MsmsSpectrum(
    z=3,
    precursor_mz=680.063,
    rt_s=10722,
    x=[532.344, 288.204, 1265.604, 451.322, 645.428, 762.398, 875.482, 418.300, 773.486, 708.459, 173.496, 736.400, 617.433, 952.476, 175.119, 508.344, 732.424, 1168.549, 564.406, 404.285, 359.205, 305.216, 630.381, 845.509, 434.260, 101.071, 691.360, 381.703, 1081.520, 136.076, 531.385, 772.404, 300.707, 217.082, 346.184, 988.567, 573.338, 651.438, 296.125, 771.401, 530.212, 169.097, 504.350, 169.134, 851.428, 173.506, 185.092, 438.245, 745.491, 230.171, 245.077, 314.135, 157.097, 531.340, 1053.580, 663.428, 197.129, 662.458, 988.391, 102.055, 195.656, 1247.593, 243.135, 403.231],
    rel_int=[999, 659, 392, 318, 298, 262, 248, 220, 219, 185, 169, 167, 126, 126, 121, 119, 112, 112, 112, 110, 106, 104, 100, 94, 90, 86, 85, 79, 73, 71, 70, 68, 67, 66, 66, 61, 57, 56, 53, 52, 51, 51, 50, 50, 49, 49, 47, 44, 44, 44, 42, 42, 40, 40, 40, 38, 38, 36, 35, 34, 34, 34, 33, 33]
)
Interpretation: [TMTpro]-EQEAIIENVGSLK[TMTpro]
Chance of being right: 99%
Other possibilities: nothing close
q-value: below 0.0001; Organism: Mus musculus
Matched peaks:
ion	m/z
y1	451.322
b4	762.398
b5	875.482
y4	708.459
y2	564.406
intact tag	305.216
y9-NH3^2+	630.381
b1	434.260
imm. Q	101.071
b3	691.360
b6	988.567
y3	651.438
imm. E	102.055
Further peaks fit a co-eluting peptide: [TMTpro]-LNIQPSETDYAVDIR [z=3] - y1 175.119, y2 288.204, y3 403.231, b2 532.344, y5 573.338, b3 645.428, y6 736.400, b4 773.486, y7 851.428, y8 952.476, y9 1081.520, y10 1168.549, y11 1265.604

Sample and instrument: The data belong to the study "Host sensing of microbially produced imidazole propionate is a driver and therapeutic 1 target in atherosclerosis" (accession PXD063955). The origin of the sample is Mus musculus. Peptides were produced with trypsin as the protease. MS instrument: Orbitrap Fusion | fragmentation: HCD.